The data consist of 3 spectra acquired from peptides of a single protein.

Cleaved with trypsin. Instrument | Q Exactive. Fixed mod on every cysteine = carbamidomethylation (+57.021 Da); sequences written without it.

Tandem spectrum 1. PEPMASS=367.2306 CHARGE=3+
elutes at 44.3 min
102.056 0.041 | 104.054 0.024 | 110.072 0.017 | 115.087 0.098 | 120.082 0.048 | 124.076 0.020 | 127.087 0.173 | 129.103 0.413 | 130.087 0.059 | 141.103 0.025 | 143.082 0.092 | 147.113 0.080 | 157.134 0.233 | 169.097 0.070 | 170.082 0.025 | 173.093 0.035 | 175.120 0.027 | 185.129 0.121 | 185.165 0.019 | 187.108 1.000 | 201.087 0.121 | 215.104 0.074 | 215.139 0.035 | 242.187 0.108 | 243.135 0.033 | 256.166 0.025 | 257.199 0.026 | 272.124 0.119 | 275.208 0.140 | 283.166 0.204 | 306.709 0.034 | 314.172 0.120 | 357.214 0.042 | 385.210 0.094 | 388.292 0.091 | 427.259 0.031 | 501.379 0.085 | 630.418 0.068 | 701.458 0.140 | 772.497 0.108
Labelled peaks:
147.113: y1 +K
275.208: y2 +K
388.292: y3 +L
501.379: y4 +I
630.418: y5 +E
701.458: y6 +A
772.497: y7 +A
215.104: b2 +DV
129.103: y1-18
130.087: y1-17
257.199: y2-18
306.709: y5-18^2+
187.108: a2
115.087: int. AA-28
143.082: int. AA
157.134: int. LA-28
173.093: int. AE-28
185.129: int. LA
201.087: int. AE
215.139: int. EI-28
242.187: int. LK
243.135: int. EI
256.166: int. LAA
272.124: int. AAE
314.172: int. AEI
385.210: int. LAAE
427.259: int. AEIL
102.056: Imm-E
Candidate sequences:
1) DVLAAEILKK (prob. 99%)

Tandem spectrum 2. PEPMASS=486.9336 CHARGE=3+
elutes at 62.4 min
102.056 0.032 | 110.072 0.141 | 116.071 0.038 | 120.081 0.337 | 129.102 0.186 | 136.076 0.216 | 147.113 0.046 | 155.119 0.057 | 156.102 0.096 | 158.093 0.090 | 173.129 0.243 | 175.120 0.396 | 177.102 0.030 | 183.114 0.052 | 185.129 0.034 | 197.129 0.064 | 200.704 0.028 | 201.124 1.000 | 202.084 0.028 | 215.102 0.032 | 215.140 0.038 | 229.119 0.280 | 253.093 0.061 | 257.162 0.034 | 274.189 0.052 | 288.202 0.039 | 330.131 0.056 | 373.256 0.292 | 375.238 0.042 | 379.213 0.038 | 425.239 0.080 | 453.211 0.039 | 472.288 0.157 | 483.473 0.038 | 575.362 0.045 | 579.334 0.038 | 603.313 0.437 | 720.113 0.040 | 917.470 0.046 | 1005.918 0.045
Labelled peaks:
175.120: y1 +R
274.189: y2 +V
373.256: y3 +V
603.313: y5 +DD
917.470: y8 +NSL
229.119: b2 +DI
158.093: y1-17
257.162: y2-17
425.239: b4-18
201.124: a2
197.129: int. IT-18
202.084: int. NS
215.102: int. DV
215.140: int. IT
330.131: int. DDV
Candidate sequences:
1) DIITVNSLDDVVR (prob. 99%)

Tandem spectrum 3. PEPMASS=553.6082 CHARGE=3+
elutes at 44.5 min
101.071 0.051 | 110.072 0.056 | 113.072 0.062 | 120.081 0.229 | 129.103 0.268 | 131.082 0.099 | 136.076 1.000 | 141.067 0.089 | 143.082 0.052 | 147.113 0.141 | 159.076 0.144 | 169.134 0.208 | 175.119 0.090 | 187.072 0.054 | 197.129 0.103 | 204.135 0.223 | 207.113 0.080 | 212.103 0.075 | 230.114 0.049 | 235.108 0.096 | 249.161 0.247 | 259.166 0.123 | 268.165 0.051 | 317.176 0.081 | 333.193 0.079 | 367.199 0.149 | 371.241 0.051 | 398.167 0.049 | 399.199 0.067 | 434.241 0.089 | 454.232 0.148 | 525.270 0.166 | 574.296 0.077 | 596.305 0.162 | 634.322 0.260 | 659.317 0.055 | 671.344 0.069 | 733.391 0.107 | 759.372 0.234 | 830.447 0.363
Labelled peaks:
147.113: y1 +K
204.135: y2 +G
367.199: y3 +Y
454.232: y4 +S
525.270: y5 +A
596.305: y6 +A
759.372: y7 +Y
159.076: b2 +GT
230.114: b3 +A
129.103: y1-18
141.067: b2-18
212.103: b3-18
398.167: b5-18
131.082: a2
143.082: int. AA
187.072: int. AD
207.113: int. YA-28
235.108: int. YA
101.071: Imm-Q
136.076: Imm-Y
Candidate sequences:
1) GTADAQATAIYAASYGK (prob. 99%)
Likely interfering peptide: IYPVAETWK [z=2] - y2 333.193, y3 434.241, y5 634.322, y6 733.391, y7 830.447

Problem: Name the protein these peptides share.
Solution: Protein HflC (HMPREF9195_02292, A0AA87NSV3, Treponema medium).

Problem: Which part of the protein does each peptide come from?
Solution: DIITVNSLDDVVR (135-147), DVLAAEILKK (189-198), GTADAQATAIYAASYGK (278-294).

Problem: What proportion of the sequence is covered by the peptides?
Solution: 40 of the 332 residues, or 12%.